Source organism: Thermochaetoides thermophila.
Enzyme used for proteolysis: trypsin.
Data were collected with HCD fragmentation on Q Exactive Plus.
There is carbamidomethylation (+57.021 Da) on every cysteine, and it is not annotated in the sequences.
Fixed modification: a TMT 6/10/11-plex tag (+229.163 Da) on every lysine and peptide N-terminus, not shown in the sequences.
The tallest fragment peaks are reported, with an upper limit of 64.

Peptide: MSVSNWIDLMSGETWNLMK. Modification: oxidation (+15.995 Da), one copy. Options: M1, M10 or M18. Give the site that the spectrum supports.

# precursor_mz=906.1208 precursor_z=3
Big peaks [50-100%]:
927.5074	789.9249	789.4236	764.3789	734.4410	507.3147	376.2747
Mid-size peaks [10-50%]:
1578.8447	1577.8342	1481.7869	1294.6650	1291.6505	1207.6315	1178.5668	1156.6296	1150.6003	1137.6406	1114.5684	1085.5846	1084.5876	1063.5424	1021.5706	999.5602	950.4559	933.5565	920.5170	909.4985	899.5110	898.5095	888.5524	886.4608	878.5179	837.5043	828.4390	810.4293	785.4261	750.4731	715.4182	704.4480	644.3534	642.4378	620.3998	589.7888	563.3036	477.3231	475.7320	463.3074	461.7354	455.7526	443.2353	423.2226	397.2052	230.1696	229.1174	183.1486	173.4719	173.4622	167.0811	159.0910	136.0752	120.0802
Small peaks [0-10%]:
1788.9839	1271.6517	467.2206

A fit to b_3 at 563.3036, b_5 at 764.3789 and b_6 at 950.4559 is obtained with M1 and not with M10. The observation of y_2 at 507.3147, y_4 at 734.4410 and b_5 at 764.3789 is consistent with M1 and inconsistent with M18. The modification is assigned to M1: M(+15.99)SVSNWIDLMSGETWNLMK.

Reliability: 0.99
Fragment assignments: 376.27 (y_1) | 764.38 (b_5) | 507.31 (y_2) | 734.44 (y_4) | 1178.57 (b_8) | 159.09 (immonium W) | 950.46 (b_6) | 920.52 (y_5) | 563.30 (b_3) | 620.40 (y_3) | 230.17 (whole tag) | 1294.67 (y_9) | 1021.57 (y_6) | 1207.63 (y_8) | 1114.57 (b_8-CH4SO) | 1063.54 (b_7) | 1150.60 (y_7) | 1291.65 (b_9) | 886.46 (b_6-CH4SO)
Likely also present: VSNNPSVPLPPLDAWLSALAGPNR (3+, m/z 905.50): 443.24 (y_4) | 644.35 (b_4) | 785.43 (y_8) | 828.44 (b_6) | 898.51 (y_9) | 927.51 (b_7) | 1084.59 (y_10) | 1137.64 (b_9) | 1577.83 (y_15)